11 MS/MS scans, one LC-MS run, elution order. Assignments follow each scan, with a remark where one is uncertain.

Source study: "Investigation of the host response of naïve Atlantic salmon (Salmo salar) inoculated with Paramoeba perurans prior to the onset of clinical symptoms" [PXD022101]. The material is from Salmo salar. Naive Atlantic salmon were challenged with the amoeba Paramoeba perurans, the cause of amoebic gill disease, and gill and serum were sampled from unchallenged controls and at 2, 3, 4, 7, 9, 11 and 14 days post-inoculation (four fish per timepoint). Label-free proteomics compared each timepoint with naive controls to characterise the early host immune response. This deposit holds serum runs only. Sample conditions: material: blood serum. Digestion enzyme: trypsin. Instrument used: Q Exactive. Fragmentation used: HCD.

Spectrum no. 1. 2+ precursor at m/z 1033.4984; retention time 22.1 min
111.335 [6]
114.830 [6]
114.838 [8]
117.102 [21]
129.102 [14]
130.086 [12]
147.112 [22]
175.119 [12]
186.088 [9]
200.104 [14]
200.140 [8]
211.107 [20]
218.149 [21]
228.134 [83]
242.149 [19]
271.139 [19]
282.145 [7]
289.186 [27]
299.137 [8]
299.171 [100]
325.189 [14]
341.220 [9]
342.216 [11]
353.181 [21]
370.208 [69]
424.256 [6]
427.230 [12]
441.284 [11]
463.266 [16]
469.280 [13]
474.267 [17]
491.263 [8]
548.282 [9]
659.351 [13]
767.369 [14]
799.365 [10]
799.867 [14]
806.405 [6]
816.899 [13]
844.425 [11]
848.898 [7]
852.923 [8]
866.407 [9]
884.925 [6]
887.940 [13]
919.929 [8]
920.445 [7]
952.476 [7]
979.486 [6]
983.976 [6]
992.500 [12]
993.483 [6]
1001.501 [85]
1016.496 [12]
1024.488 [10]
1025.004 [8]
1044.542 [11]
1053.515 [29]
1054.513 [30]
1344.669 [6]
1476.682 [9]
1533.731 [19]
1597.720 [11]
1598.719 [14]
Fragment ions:
mz,ion
129.10,y1-H2O
130.09,y1-NH3
147.11,y1
186.09,internal GQ
200.10,internal QA
200.14,a2
211.11,b2-NH3
218.15,y2
228.13,b2
242.15,internal AAV
271.14,internal QAA
282.15,b3-NH3
289.19,y3
299.17,b3
325.19,internal AVGP
353.18,b4-NH3
370.21,b4
441.28,a5
469.28,b5
474.27,y5
659.35,y7
767.37,y16-CH4SO(2+)
799.37,y16(2+)
799.87,y16(2+) iso1
816.90,y17-CH4SO(2+)
844.43,y9
848.90,y17(2+)
887.94,y19-CH4SO(2+)
919.93,y19(2+)
1001.50,parent-CH4SO(2+)
1024.49,parent-H2O(2+)
1044.54,y11
1533.73,y16-CH4SO
1597.72,y16
1598.72,y16 iso1
Leading candidate: VQAAVGPM(ox)TESLGQGQGQAAK plus a sodium ion in place of a proton (+21.982 Da), site not determined
Probability correct: 85%
Species: Salmo salar

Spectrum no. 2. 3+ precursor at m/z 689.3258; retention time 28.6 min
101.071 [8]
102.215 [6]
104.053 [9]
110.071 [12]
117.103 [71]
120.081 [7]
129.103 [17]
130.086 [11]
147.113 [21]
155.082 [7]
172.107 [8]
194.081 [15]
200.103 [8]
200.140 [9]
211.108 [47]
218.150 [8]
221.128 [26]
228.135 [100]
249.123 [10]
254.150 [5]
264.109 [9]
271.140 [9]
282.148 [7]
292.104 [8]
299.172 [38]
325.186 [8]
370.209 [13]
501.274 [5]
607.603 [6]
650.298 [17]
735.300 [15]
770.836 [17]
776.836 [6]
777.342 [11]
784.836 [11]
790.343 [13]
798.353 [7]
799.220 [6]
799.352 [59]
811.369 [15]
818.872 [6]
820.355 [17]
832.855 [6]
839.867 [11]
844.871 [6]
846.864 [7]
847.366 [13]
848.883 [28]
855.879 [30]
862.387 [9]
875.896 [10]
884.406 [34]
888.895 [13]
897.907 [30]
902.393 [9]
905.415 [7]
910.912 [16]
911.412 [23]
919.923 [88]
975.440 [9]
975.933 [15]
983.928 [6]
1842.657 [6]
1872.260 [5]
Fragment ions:
mz,ion
101.07,immonium Q
104.05,immonium M
129.10,y1-H2O
130.09,y1-NH3
147.11,y1
155.08,internal GP
172.11,internal QA-CO
200.10,internal QA
200.14,a2
211.11,b2-NH3
218.15,y2
228.14,b2
254.15,internal VGP
271.14,internal QAA
282.15,b3-NH3
299.17,b3
325.19,internal AVGP
370.21,b4
770.84,y15(2+)
790.34,y16-H2O(2+)
799.35,y16(2+)
848.88,y17(2+)
875.90,y18-NH3(2+)
884.41,y18(2+)
910.91,y19-H2O(2+)
911.41,y19-NH3(2+)
919.92,y19(2+)
975.44,y20-NH3(2+)
975.93,y20-NH3(2+) iso1
Leading candidate: VQAAVGPMTESLGQGQGQAAK and a calcium ion in place of two protons (+37.947 Da), position not fixed by the fragments
Probability correct: 40%

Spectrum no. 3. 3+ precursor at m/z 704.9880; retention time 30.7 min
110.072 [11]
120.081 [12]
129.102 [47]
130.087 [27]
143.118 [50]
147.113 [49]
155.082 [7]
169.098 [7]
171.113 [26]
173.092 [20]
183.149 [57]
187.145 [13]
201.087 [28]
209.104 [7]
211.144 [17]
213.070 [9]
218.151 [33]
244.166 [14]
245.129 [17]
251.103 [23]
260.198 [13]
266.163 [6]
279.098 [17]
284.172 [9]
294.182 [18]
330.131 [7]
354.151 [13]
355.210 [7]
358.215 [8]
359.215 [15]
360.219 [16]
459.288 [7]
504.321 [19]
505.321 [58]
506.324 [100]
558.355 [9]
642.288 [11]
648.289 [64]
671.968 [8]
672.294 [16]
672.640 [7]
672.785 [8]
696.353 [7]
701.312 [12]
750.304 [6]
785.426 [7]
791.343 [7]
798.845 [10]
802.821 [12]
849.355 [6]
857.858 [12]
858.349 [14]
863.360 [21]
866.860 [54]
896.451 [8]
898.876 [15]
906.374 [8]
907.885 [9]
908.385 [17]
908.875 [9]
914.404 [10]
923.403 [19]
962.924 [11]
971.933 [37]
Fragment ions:
mz,ion
120.08,immonium F
129.10,y1-H2O
130.09,y1-NH3
143.12,a2
147.11,y1
171.11,b2
218.15,y2
330.13,internal AEE
648.29,y18(3+)
671.97,y19(3+)
750.30,b7
857.86,y16-H2O(2+)
858.35,y16-NH3(2+)
866.86,y16(2+)
914.40,y17-H2O(2+)
923.40,y17(2+)
962.92,y18-H2O(2+)
971.93,y18(2+)
Leading candidate: VAPLSEDFKGQMGPAAEEAK and a calcium ion in place of two protons (+37.947 Da), position not fixed by the fragments
Probability correct: 40%

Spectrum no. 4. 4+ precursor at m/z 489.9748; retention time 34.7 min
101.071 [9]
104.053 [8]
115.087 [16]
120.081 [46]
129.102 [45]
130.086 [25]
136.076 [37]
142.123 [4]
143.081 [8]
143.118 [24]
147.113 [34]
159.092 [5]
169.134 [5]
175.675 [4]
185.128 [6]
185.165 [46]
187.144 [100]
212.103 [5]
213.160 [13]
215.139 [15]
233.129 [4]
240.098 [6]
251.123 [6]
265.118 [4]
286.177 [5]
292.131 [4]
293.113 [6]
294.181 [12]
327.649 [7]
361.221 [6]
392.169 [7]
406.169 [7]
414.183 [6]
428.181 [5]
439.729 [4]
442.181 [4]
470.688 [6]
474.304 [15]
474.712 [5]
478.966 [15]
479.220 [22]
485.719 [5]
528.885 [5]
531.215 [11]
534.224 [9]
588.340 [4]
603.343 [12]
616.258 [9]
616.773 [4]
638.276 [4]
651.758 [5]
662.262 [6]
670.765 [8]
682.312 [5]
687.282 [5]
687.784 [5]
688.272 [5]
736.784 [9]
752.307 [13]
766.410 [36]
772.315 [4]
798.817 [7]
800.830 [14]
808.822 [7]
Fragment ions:
mz,ion
101.07,immonium Q
104.05,immonium M
115.09,internal AA-CO
120.08,immonium F
129.10,y1-H2O
130.09,y1-NH3
136.08,immonium Y
143.08,internal AA
147.11,y1
185.13,internal LA
187.14,a2
215.14,b2
286.18,b3
294.18,y2
485.72,parent-NH3(4+)
534.22,y12(3+)
638.28,b11(2+)
662.26,y10-NH3(2+)
670.77,y10(2+)
682.31,y5
752.31,y11(2+)
800.83,y12(2+)
Leading candidate: TLAAPYAEEYKEQMFK + a potassium ion in place of a proton (+37.956 Da) (site open)
Probability correct: 40%

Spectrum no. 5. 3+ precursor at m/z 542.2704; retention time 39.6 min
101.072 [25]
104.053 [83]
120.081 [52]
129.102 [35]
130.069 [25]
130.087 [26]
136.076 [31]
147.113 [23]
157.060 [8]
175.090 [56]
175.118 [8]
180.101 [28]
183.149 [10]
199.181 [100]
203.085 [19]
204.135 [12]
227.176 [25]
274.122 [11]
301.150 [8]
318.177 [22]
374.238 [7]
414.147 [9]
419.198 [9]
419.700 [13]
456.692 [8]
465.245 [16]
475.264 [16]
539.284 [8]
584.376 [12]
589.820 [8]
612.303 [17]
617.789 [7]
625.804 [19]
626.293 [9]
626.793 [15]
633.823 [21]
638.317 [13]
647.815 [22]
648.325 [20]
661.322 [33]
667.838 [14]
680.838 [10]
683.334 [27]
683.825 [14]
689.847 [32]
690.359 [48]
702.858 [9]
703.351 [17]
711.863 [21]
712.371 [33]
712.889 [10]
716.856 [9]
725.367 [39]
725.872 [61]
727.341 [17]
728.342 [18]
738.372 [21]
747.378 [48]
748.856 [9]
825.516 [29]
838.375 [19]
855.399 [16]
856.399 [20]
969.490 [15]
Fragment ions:
mz,ion
104.05,immonium M
129.10,y1-H2O
130.09,y1-NH3
147.11,y1
175.09,a2
203.09,b2
274.12,b3
374.24,y3
584.38,y5
667.84,y12-NH3(2+)
702.86,y13-H2O(2+)
703.35,y13-NH3(2+)
711.86,y13(2+)
712.37,y13(2+) iso1
738.37,y14-H2O(2+)
747.38,y14(2+)
Leading candidate: MAATEVEGITPLNLK with a potassium ion in place of a proton (+37.956 Da); the site is not settled
Probability correct: 40%

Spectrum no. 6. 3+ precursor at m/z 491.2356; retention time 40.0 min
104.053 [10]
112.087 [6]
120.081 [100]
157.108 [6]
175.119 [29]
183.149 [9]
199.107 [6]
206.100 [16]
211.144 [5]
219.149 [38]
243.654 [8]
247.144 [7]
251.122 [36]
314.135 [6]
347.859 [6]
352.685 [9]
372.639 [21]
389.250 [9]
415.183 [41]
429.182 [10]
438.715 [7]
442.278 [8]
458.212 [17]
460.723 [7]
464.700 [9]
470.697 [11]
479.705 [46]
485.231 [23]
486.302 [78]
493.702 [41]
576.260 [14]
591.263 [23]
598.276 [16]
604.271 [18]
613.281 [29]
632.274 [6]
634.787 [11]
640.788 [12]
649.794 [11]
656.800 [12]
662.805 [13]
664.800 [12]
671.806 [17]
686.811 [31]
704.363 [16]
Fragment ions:
mz,ion
104.05,immonium M
112.09,immonium R-NH3
120.08,immonium F
157.11,y1-H2O
175.12,y1
183.15,internal PL-CO
211.14,internal PL
219.15,a2
243.65,y4(2+)
247.14,b2
389.25,y3
458.21,y12(3+)
460.72,y8(2+)
485.23,parent-H2O(3+)
486.30,y4
604.27,y11-H2O(2+)
613.28,y11(2+)
686.81,y12(2+)
Leading candidate: VFSMSPGLEPLTR, carrying a calcium ion in place of two protons (+37.947 Da) at an undetermined site
Probability correct: 90%

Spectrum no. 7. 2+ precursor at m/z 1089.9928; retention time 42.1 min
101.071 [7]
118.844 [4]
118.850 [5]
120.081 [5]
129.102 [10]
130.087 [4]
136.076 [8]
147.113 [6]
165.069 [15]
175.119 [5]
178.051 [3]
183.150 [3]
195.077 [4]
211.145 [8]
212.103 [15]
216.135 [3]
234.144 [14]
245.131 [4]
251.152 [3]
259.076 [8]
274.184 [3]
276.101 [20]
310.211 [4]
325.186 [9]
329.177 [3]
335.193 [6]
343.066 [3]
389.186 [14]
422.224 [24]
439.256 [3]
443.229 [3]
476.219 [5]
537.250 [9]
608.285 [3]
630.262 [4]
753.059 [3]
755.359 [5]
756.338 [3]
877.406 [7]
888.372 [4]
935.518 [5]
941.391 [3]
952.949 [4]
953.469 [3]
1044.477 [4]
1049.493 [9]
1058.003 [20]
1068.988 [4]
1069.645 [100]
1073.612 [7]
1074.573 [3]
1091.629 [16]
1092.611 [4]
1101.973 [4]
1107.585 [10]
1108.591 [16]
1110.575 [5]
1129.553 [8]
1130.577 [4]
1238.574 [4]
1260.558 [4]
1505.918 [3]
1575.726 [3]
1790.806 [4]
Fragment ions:
mz,ion
101.07,immonium Q
120.08,immonium F
129.10,y1-H2O
130.09,y1-NH3
147.11,y1
212.10,b2-CH4SO
216.14,y2-H2O
234.14,y2
259.08,b2-NH3
276.10,b2
325.19,b3-CH4SO
335.19,y3
389.19,b3
422.22,y4
476.22,b4
537.25,y5
608.29,y6
755.36,y7
877.41,b8-CH4SO
941.39,b8
1058.00,parent-CH4SO(2+)
1575.73,y14
1790.81,y16
Leading candidate: M(ox)QLSQSLDNLQQFADSTSK with a sodium ion in place of a proton (+21.982 Da); the site is not settled
Probability correct: 90%

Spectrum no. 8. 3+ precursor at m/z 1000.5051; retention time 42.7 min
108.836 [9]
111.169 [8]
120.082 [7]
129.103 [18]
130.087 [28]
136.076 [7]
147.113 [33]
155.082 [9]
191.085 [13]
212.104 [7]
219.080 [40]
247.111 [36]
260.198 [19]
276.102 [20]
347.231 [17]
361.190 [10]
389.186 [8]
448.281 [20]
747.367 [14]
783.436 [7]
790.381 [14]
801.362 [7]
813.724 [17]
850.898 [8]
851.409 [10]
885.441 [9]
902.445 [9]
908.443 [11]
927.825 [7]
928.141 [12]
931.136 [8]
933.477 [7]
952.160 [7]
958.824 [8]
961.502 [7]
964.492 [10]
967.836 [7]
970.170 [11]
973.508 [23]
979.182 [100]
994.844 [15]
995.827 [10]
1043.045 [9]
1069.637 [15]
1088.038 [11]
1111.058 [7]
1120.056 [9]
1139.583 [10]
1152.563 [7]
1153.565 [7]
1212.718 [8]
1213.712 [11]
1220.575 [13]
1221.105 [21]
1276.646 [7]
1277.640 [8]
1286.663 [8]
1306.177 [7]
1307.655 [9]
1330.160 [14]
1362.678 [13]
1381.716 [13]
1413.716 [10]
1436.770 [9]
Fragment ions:
mz,ion
129.10,y1-H2O
130.09,y1-NH3
136.08,immonium Y
147.11,y1
155.08,b2-CH4SO
191.09,a2
212.10,b3-CH4SO
219.08,b2
260.20,y2
276.10,b3
347.23,y3
361.19,a4
389.19,b4
448.28,y4
783.44,y7
927.83,y25(3+)
979.18,parent-CH4SO(3+)
994.84,parent-NH3(3+)
1111.06,y19(2+)
1139.58,y20(2+)
1221.11,y21(2+)
1276.65,b23(2+)
1277.64,y22(2+)
1306.18,y23(2+)
1413.72,b13-H2O
Leading candidate: M(ox)AGLGLYGHYVRPHVGTYLDEAITSIK plus a sodium ion in place of a proton (+21.982 Da), site not determined
Probability correct: 40%

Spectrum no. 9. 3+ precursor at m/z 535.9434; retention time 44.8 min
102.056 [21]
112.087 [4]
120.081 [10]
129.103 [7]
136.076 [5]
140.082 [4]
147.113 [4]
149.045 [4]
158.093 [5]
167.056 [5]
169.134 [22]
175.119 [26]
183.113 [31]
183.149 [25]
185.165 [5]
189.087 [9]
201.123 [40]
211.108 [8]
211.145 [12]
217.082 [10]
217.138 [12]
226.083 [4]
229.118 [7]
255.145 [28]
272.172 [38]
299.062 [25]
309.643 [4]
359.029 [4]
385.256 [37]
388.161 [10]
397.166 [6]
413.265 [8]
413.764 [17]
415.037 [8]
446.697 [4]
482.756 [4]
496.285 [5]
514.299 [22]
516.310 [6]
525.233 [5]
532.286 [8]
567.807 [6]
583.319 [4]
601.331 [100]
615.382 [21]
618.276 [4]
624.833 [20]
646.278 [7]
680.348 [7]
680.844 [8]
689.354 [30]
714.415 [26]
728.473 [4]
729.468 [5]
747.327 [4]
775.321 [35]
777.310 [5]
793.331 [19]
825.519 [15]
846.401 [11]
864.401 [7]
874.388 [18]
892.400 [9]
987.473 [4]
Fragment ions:
mz,ion
102.06,a1
112.09,immonium R-NH3
158.09,y1-NH3
175.12,y1
183.15,internal IP-CO
189.09,internal SE-CO
201.12,a2
211.11,b2-H2O
211.15,internal IP
217.08,internal SE
229.12,b2
255.15,y2-NH3
272.17,y2
385.26,y3
482.76,y8(2+)
496.29,y4-H2O
514.30,y4
525.23,b5-H2O
567.81,y10(2+)
583.32,y5-H2O
601.33,y5
624.83,y11(2+)
680.35,y12-H2O(2+)
680.84,y12-NH3(2+)
689.35,y12(2+)
714.42,y6
775.32,b7-H2O
793.33,b7
874.39,b8-H2O
892.40,b8
987.47,b9-H2O
Leading candidate: EVENAVEVISEIPR with a sodium ion in place of a proton (+21.982 Da) (unlocalised)
Probability correct: 90%
Species: Salmo salar

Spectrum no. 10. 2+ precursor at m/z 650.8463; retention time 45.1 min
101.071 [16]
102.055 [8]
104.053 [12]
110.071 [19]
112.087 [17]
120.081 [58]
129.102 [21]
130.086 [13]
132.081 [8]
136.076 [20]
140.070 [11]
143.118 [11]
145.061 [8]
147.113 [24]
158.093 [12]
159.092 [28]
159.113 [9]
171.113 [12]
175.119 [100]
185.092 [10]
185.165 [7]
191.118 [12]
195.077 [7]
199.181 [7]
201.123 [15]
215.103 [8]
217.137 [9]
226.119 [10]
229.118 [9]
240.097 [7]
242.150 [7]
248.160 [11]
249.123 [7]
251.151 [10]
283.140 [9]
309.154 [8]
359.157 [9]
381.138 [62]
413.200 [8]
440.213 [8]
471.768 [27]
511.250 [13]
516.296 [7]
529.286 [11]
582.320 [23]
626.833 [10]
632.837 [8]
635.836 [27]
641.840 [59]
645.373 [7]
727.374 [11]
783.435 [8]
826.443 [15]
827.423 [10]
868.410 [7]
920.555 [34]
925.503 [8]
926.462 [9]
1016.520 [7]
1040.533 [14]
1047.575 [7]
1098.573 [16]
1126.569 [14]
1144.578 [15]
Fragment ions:
mz,ion
112.09,immonium R-NH3
136.08,immonium Y
145.06,b2
158.09,y1-NH3
175.12,y1
226.12,b3-H2O
381.14,b4
529.29,y9(2+)
641.84,parent-H2O(2+)
920.56,y8
926.46,b9
1040.53,y9-NH3
1098.57,a11
1126.57,b11
Leading candidate: GSVDVVYLALSR and a sodium ion in place of a proton (+21.982 Da), position not fixed by the fragments
Probability correct: 35%

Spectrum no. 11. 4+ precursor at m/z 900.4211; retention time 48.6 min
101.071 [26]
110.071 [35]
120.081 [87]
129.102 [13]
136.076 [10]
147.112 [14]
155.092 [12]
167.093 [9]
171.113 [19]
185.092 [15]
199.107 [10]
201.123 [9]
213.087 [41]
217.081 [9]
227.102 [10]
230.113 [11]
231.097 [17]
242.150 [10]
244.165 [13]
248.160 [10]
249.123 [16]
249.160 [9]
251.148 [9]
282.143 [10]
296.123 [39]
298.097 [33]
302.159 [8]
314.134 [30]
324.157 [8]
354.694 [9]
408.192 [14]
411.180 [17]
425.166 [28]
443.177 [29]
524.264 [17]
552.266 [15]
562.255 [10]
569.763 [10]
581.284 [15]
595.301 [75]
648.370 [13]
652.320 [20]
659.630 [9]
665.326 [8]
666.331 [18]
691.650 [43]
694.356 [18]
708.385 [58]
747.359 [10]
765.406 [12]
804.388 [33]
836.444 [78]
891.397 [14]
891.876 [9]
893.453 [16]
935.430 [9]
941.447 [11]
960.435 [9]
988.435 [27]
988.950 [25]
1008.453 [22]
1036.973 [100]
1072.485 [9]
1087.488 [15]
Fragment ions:
mz,ion
101.07,immonium Q
110.07,immonium H
120.08,immonium F
129.10,y1-H2O
147.11,y1
171.11,internal TP-CO
185.09,internal PD-CO
199.11,internal TP
213.09,internal PD
217.08,internal DT
227.10,internal PE
231.10,internal TE
242.15,internal IQ
248.16,y2
249.12,internal FT
296.12,internal PDT-H2O
298.10,b2
314.13,internal PDT
354.69,b6(2+)
408.19,y3
411.18,b3
443.18,internal PDTE
524.26,b4
595.30,b5
691.65,y18(3+)
708.39,b6
804.39,y7
836.44,b7
935.43,y8
988.44,y17(2+)
1036.97,y18(2+)
1072.49,y9
1087.49,y19(2+)
Leading candidate: HC(cam)ILAIQPDTEFTPPE(cam)LDASSFHMGPELC(cam)TK
Probability correct: 30%
Alternatives: HC(cam)ILAIQPDTEFTPPELDASSFH(cam)MGPELC(cam)TK, probability 25%; HC(cam)ILAIQPDTEFTPPELD(cam)ASSFHMGPELC(cam)TK, probability 15%